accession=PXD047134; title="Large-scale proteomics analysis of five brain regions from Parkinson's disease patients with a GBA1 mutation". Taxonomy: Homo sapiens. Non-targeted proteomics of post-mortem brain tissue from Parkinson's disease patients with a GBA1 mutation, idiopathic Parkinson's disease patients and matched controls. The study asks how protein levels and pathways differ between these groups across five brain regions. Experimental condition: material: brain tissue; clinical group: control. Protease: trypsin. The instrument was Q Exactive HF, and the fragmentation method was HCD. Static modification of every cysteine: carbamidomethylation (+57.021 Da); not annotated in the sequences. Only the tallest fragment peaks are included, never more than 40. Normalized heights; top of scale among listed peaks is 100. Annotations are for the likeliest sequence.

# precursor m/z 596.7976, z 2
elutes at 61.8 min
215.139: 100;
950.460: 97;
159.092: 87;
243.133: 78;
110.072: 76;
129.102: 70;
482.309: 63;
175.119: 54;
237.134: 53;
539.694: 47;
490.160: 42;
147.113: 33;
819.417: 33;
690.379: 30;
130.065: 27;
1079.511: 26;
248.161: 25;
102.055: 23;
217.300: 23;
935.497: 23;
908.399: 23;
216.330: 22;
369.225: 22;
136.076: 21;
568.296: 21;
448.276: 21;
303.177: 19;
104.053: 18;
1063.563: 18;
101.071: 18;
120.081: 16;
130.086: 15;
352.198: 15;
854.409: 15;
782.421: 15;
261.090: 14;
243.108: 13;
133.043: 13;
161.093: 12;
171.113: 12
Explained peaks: 101.071 = immonium Q, 102.055 = immonium E, 104.053 = immonium M, 129.102 = y1-H2O, 130.086 = y1-NH3, 147.113 = y1, 215.139 = a2, 243.133 = b2, 248.161 = y2, 448.276 = y4, 690.379 = y6, 819.417 = y7, 950.460 = y8, 1079.511 = y9
Candidate peptides:
- LEMENQSLTK, confident
Modified residues: none
Formula: C49H85N13O19S
Calculated monoisotopic mass: 1191.5805 Da
Precursor mass error: +0.1 ppm
Protein's organism: Homo sapiens
Residues whose order the peaks leave open: N5-Q6, S7-L8